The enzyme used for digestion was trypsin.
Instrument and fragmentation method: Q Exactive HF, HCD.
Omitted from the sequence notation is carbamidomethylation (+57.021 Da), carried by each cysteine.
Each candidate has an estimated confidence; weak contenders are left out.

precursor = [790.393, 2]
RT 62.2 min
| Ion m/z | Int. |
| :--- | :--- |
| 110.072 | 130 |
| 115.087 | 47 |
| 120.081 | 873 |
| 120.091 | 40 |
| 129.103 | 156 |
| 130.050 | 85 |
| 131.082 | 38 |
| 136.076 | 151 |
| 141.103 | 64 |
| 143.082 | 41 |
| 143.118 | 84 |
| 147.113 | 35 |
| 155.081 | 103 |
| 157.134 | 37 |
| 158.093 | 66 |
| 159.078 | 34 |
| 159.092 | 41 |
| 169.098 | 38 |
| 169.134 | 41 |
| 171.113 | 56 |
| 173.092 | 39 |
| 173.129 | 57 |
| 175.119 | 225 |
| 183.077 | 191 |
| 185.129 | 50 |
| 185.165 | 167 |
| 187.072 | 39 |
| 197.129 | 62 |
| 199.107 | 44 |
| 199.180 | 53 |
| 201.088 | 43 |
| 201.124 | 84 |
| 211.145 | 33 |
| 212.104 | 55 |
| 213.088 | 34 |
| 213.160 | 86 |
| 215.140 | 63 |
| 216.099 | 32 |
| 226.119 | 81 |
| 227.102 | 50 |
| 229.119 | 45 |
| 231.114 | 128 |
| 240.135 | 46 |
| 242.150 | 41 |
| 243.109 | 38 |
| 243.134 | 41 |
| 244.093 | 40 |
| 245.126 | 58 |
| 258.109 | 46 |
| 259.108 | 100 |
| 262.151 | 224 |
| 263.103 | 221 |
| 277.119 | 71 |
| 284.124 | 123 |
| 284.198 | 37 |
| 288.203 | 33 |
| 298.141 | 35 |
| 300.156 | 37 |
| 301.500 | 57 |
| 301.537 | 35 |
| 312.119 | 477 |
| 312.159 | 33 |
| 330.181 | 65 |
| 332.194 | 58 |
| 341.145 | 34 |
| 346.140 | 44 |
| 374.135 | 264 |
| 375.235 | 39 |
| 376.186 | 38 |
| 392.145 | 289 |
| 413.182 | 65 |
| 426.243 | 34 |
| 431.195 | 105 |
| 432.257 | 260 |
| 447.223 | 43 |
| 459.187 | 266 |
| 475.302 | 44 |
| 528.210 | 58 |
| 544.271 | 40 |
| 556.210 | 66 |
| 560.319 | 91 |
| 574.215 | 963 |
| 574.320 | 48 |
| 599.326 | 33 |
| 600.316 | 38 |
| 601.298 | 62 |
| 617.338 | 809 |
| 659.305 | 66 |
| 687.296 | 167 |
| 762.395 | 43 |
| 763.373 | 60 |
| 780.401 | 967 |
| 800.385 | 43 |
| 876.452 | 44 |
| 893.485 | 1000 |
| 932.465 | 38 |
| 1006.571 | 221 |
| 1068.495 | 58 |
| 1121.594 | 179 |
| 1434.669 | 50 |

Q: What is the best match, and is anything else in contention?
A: [Gln->pyro-Glu]-QAEFDILYGQGISR
Est. probability: 0.99

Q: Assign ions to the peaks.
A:
immonium F: 120.081
immonium Y: 136.076
internal GI-CO: 143.118
a2: 155.081
y1-NH3: 158.093
internal GI: 171.113
internal AE-CO: 173.092
internal IS-CO: 173.129
y1: 175.119
b2: 183.077
internal AE: 201.088
internal IS: 201.124
internal DI: 229.119
internal GQG: 243.109
y2-NH3: 245.126
internal EF-H2O: 259.108
y2: 262.151
internal FD: 263.103
internal EF: 277.119
a3: 284.124
b3: 312.119
internal EFD-H2O: 374.135
y3: 375.235
internal FDI: 376.186
internal EFD: 392.145
a4: 431.195
y4: 432.257
b4: 459.187
b5-H2O: 556.210
y5: 560.319
b5: 574.215
y6-H2O: 599.326
y6-NH3: 600.316
y6: 617.338
a6: 659.305
b6: 687.296
y7-H2O: 762.395
y7-NH3: 763.373
y7: 780.401
b7: 800.385
y8-NH3: 876.452
y8: 893.485
y9: 1006.571
y10: 1121.594

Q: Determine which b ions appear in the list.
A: b2, b3, b4, b5, b6 and b7.